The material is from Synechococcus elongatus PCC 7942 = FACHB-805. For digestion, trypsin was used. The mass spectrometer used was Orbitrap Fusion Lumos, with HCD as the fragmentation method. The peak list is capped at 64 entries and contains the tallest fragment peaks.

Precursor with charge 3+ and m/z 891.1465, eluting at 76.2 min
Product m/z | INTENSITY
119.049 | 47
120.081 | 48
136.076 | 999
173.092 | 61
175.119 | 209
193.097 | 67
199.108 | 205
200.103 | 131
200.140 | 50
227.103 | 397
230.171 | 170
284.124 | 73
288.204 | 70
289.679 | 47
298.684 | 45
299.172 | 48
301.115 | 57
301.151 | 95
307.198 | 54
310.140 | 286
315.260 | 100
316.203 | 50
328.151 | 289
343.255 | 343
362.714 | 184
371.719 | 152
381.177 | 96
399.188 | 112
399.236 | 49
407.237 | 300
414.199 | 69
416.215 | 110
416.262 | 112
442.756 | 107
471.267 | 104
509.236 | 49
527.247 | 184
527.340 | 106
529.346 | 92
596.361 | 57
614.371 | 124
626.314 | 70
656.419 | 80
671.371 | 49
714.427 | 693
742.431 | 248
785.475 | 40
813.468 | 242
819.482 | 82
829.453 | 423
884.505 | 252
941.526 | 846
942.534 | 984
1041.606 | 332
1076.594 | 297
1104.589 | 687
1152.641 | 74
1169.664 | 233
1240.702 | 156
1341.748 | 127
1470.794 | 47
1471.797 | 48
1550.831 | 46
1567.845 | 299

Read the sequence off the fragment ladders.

The precursor is at m/z 891.1465, its charge is 3+, and its neutral mass is 2670.418 Da.

y ladder, starting at 19.018 for water plus a proton, read from the C-terminus:
y1 175.119: +156.101 = R
y2 288.204: +113.085 = L/I
y3 416.262: +128.058 = Q
y4 529.346: +113.084 = L/I
y6 714.427: +185.081 = perhaps A + N, or G + Q (order unknown)
y7 829.453: +115.026 = D
y8 942.534: +113.081 = L/I
y9 1041.606: +99.072 = V
y10 1169.664: +128.058 = Q
y11 1240.702: +71.038 = A
y12 1341.748: +101.046 = T
y13 1470.794: +129.046 = E
y14 1567.845: +97.051 = P
Whole peptide (MH+) minus the last y ion: 1103.58 = a gap, not read here

b ladder, starting at 1.007 for a proton, read from the N-terminus:
b1 343.255: +342.248 = L/I with the terminal +229.16
b3 527.340: +184.085 = perhaps P + S (order unknown)
b4 614.371: +87.031 = S
b5 742.431: +128.060 = Q
b6 813.468: +71.037 = A
b7 884.505: +71.037 = A
b8 941.526: +57.021 = G
b9 1104.589: +163.063 = Y

Result: (tmt)-L{184.085}SQAAGYPETAQVLD{185.081}LQLR, incomplete where a mass is shown. L = Leu or Ile.

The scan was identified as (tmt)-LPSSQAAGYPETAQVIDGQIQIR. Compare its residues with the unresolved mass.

184.085 = PS (calculated 184.085)
185.081 = GQ (calculated 185.080)
The whole peptide comes to 2670.418 Da, against 2670.418 measured.

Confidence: near certain
Ions assigned: 136.076: immonium Y, 942.534: y8, 941.526: b8, 714.427: y6, 1104.589: b9, 829.453: y7, 227.103: int. PE, 343.255: b1, 1041.606: y9, 1567.845: y14, 1076.594: a9, 328.151: int. PET, 310.140: int. PET-H2O, 884.505: b7, 742.431: b5, 813.468: b6, 1169.664: y10, 175.119: y1, 199.108: int. PE-CO, 527.247: int. PETAQ, 230.171: tag ion, 1240.702: y11, 200.103: int. QA, 1341.748: y12, 614.371: b4, 416.262: y3, 399.188: int. PETA, 527.340: b3, 315.260: a1, 301.151: int. TAQ, 529.346: y4, 1152.641: y10-NH3, 288.204: y2, 626.314: int. PETAQV, 414.199: int. IDGQ, 173.092: int. TA, 596.361: b4-H2O, 301.115: int. DGQ, 399.236: y3-NH3, 1471.797: y13 13C, 299.172: int. AQV, 1470.794: y13, 1550.831: y14-NH3, 785.475: a6